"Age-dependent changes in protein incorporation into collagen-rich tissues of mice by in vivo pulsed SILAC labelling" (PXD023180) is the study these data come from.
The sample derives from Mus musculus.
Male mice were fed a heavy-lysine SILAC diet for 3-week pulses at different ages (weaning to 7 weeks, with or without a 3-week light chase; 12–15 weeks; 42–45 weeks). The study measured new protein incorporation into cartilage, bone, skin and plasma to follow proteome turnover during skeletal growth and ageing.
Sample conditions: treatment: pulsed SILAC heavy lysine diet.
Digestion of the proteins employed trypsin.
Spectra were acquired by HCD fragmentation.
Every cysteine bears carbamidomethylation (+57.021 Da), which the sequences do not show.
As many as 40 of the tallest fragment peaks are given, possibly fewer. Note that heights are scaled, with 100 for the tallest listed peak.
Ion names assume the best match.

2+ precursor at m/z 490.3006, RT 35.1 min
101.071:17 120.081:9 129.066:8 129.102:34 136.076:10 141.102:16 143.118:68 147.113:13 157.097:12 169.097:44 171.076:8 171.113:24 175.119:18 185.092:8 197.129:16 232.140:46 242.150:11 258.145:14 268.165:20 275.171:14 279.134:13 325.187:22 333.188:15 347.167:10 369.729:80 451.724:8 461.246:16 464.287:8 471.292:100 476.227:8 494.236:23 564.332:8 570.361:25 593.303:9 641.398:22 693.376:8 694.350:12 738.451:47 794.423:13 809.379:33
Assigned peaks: a2 (101.071), b2 (129.066), y1-H2O (129.102), y1 (147.113), b3 (242.150), y2-NH3 (258.145), PAV internal (268.165), y2 (275.171), PVQ internal (325.187), y7 2+ (369.729), PAVPV internal (464.287), y4 (471.292), y5 (570.361), y6 (641.398), y7 (738.451)
Interpretation: GALPAVPVQK
Match confidence: high
Other contenders: none close
Modifications: none
Formula: C45H78N12O12
Calculated monoisotopic mass: 978.5862 Da
Intensity explained: 49%
Backbone bonds with an ion: 7 of 9
Organism: Mus musculus